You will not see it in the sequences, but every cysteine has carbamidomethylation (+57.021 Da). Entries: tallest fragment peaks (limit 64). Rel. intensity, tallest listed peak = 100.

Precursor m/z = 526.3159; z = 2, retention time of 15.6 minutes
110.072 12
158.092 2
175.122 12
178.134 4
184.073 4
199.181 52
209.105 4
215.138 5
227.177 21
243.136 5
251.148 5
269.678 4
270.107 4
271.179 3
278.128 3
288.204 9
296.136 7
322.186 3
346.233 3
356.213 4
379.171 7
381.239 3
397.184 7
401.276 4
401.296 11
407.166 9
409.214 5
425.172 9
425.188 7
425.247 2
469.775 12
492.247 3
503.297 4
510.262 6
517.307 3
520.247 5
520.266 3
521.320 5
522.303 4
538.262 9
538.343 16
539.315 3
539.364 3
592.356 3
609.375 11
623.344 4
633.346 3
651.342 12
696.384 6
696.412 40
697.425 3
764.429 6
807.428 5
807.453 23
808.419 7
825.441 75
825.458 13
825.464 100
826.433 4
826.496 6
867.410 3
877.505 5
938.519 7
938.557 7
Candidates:
  LIESAHLIR [near certain]
Elemental formula: C47H82N14O13 | Calculated monoisotopic mass: 1050.6186 Da | Error: -1.3 ppm | Explained intensity: 54% | Backbone bonds with an ion: 8 of 8 | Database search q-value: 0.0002
Peak assignments:
  175.12 y1 +R
  288.20 y2 +I
  401.30 y3 +L
  538.34 y4 +H
  269.68 y4^2
  609.38 y5 +A
  696.41 y6 +S
  825.46 y7 +E
  938.56 y8 +I
  469.78 y8^2
  227.18 b2 +LI
  356.21 b3 +E
  651.34 b6 +SAH
  764.43 b7 +L
  877.51 b8 +I
  158.09 y1-NH3
  271.18 y2-NH3
  521.32 y4-NH3
  592.36 y5-NH3
  807.45 y7-H2O
  808.42 y7-NH3
  425.25 b4-H2O
  633.35 b6-H2O
  199.18 a2
  623.34 a6
  517.31 precursor-H2O^2
  209.11 int. AH
  215.14 int. IE-CO
  243.14 int. IE
  251.15 int. HL
  278.13 int. SAH-H2O
  296.14 int. SAH
  322.19 int. AHL
  409.21 int. SAHL
  425.17 int. ESAH
  110.07 imm H
  697.43 y6 M+1

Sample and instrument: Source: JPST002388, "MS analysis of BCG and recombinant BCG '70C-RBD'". Sample conditions: organism: Mycobacterium bovis BCG; medium: Sauton medium; extract: SDS-PAGE gel band, in-gel trypsin digest. Protease for the digest: trypsin. Which instrument? TripleTOF 5600.